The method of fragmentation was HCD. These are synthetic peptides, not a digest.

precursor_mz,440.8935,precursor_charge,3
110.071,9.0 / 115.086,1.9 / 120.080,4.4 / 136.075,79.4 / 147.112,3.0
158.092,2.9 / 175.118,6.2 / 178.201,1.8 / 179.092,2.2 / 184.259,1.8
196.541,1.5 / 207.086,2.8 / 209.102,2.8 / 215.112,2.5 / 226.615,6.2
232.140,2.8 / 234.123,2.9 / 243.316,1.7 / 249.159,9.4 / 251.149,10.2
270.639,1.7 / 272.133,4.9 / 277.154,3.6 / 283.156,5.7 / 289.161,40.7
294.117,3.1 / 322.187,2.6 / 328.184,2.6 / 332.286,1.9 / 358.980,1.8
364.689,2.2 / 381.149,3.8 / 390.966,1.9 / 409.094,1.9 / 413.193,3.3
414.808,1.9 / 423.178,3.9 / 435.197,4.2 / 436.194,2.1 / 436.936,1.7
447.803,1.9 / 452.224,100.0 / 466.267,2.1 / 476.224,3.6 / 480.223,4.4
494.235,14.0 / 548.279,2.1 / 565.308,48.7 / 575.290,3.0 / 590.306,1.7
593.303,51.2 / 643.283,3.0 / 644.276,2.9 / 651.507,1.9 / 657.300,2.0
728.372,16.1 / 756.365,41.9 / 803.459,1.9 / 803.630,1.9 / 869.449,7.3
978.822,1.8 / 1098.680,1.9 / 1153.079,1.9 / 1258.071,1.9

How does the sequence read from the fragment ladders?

In neutral form, the 3+ precursor at m/z 440.8935 has a mass of 1319.659 Da.

y-ion series, C-terminus onward, starting at 19.018 (water plus a proton):
y1 175.118: +156.100 = R
y2 232.140: +57.022 = G
y3 289.161: +57.021 = G
y4 452.224: +163.063 = Y
y5 565.308: +113.084 = L/I
y6 728.372: +163.064 = Y
Last y ion to MH+: 592.29 = a gap (residues unknown)

b ladder as read from the N-terminus, with a proton (1.007) as the base:
b2 251.149: +250.142 = a mass that would fit H + L/I
b3 322.187: +71.038 = A
b5 494.235: +172.048 = a mass that would fit D + G
b6 593.303: +99.068 = V
b7 756.365: +163.062 = Y
b8 869.449: +113.084 = L/I

Partial sequence: [250.142]A[172.048]VYLYGGR. L stands for leucine or isoleucine, which have the same mass.

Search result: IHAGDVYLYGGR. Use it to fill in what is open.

250.142 Da is IH, whose residues add up to 250.143.
172.048 Da is GD, whose residues add up to 172.048.
Whole peptide: calculated 1319.662 Da, measured 1319.659.

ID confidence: 0.99
Marked peaks: 175.118 y1; 232.140 y2; 289.161 y3; 452.224 y4; 226.615 y4 2+; 565.308 y5; 283.156 y5 2+; 728.372 y6; 364.689 y6 2+; 251.149 b2; 322.187 b3; 494.235 b5; 593.303 b6; 756.365 b7; 869.449 b8; 158.092 y1-NH3; 215.112 y2-NH3; 272.133 y3-NH3; 435.197 y4-NH3; 548.279 y5-NH3; 476.224 b5-H2O; 575.290 b6-H2O; 209.102 int. HA; 249.159 int. YL-CO; 277.154 int. YL; 381.149 int. HAGD; 110.071 immonium H; 136.075 immonium Y